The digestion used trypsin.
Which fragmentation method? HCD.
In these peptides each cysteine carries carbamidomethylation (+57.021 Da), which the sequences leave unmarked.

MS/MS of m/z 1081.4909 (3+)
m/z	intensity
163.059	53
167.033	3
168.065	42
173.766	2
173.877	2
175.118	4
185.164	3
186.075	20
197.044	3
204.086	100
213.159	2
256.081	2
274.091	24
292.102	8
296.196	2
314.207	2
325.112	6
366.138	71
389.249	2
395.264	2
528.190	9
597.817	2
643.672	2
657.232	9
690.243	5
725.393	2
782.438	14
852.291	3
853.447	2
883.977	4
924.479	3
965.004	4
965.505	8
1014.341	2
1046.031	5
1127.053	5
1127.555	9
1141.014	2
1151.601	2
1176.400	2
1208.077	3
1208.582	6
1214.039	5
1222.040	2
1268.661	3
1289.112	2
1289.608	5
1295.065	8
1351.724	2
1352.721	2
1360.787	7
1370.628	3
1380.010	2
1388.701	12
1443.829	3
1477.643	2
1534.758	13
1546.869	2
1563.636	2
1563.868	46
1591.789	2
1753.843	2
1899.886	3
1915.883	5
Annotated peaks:
204.09  HexNAc oxonium
366.14  HexHexNAc oxonium
1563.87  Y1
168.07  HexNAc-2H2O oxonium
274.09  NeuAc-H2O oxonium
186.08  HexNAc-H2O oxonium
782.44  Y1++
528.19  Hex2HexNAc oxonium
657.23  HexHexNAcNeuAc oxonium
1127.56  Y5++ iso1
292.10  NeuAc oxonium
965.51  Y3++ iso1
1360.79  Y0
1046.03  Y4++
1127.05  Y5++
965.00  Y3++
175.12  y1
883.98  Y2++
185.16  a2
213.16  b2
643.67  Y3+++
296.20  b3-H2O
314.21  b3
389.25  y3
395.26  b4-H2O
Suggested sequence: VITVQVANFTLR plus an N-glycan near 1882 Da; its composition is open
Confidence: fairly confident, 90%
Neutral mass: 3241.451 Da